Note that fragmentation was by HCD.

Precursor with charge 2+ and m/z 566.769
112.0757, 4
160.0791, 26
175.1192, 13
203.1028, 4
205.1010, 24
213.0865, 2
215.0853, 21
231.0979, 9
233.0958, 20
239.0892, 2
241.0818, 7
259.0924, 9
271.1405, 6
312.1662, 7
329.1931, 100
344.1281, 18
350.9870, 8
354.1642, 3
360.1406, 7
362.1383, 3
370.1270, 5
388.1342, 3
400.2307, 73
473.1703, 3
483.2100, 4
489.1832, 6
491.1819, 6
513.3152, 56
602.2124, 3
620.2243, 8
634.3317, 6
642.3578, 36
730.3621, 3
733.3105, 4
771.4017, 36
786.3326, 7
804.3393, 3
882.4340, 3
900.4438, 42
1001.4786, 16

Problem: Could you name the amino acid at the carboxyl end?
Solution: Arginine, R.

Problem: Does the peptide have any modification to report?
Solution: The answer is no.

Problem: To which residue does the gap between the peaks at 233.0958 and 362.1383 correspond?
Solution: The residue matching the gap of 129.0425 is glutamate (E), residue mass 129.0426.

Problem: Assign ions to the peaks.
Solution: 175.12 is y1, 329.19 is y3, 400.23 is y4, 513.32 is y5, 642.36 is y6, 771.40 is y7, 900.44 is y8, 233.10 is b2, 362.14 is b3, 491.18 is b4, 620.22 is b5, 733.31 is b6, 804.34 is b7, 312.17 is y3-NH3, 882.43 is y8-H2O, 215.09 is b2-H2O, 344.13 is b3-H2O, 473.17 is b4-H2O, 602.21 is b5-H2O, 786.33 is b7-H2O, 205.10 is a2, 203.10 is int(TE-CO), 213.09 is int(TE-H2O), 231.10 is int(TE), 241.08 is int(EE-H2O), 259.09 is int(EE), 360.14 is int(TEE), 370.13 is int(EEE-H2O), 388.13 is int(EEE), 489.18 is int(TEEE)

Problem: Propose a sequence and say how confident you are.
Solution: MTEEELAPGR, very high, 99%